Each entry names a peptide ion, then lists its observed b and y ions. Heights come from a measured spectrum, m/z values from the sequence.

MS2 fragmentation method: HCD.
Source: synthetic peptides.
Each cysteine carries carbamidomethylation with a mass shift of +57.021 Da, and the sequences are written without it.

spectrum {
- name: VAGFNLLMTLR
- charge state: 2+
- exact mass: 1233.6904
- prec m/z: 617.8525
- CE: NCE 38
#m/z	Relative	assignment
171.113	5601	b2
175.119	4199	y1
228.134	4800	b3
288.203	900	y2
375.203	300	b4
389.251	2200	y3
520.291	6699	y4
633.375	10000	y5
746.459	4900	y6
860.502	8198	y7
1007.571	1899	y8
1064.592	9199	y9
1135.629	3799	y10
}

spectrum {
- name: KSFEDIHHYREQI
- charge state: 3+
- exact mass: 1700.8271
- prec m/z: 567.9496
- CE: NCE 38
#m/z	Relative	assignment
132.102	400	y1
216.134	300	b2
260.160	100	y2
423.217	3101	y6 2+
491.746	3501	y7 2+
492.245	1801	b4
545.304	1801	y4
548.288	800	y8 2+
579.272	100	b9 2+
605.802	600	y9 2+
607.272	1000	b5
670.323	700	y10 2+
708.367	6899	y5
720.356	300	b6
721.844	700	b11 2+
743.857	1000	y11 2+
787.373	2000	y12 2+
845.426	10000	y6
857.415	400	b7
982.485	3501	y7
1095.569	600	y8
1210.596	500	y9
1339.639	200	y10
}

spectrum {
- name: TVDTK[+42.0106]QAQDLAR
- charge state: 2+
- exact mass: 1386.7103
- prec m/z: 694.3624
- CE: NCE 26
#m/z	Relative	assignment
175.119	1400	y1
201.123	4099	b2
246.156	2000	y2
316.150	2200	b3
359.240	1600	y3
417.198	1200	b4
474.267	2600	y4
486.267	2800	y8 2+
515.246	700	b9 2+
536.791	2300	y9 2+
587.304	1100	b5
594.304	2700	y10 2+
602.326	3899	y5
643.839	500	y11 2+
673.363	7998	y6
715.362	800	b6
786.399	500	b7
801.421	9399	y7
914.458	200	b8
971.527	3899	y8
1029.485	300	b9
1072.575	2900	y9
1142.569	200	b10
1187.601	10000	y10
}